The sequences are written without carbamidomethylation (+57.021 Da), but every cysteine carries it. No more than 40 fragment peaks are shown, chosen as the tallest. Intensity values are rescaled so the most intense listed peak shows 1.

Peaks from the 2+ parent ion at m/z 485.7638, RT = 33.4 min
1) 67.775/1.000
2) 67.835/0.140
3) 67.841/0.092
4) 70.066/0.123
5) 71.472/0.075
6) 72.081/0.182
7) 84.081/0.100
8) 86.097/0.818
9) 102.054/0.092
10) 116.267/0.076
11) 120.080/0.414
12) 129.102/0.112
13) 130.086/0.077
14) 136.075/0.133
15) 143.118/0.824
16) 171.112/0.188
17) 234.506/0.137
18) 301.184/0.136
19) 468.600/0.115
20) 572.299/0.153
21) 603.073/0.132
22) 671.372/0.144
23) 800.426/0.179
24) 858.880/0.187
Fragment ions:
70.066	P immonium
72.081	V immonium
84.081	K-NH3 immonium
86.097	L/I immonium
102.054	E immonium
129.102	y1-H2O
130.086	y1-NH3
143.118	a2
171.112	b2
301.184	y3
572.299	y6
671.372	y7
800.426	y8
Matches: {"GIEVGDVGPK": "probable, 90%"}
Calculated monoisotopic mass: 969.5131 Da; Precursor error: -0.1 ppm; Share of listed intensity explained: 56%; Neutral mass: 969.513 Da

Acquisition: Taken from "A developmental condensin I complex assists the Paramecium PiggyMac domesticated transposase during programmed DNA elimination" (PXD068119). The sample was obtained from Paramecium tetraurelia. Proteolysis was carried out with trypsin. The spectra were recorded on timsTOF Pro 2.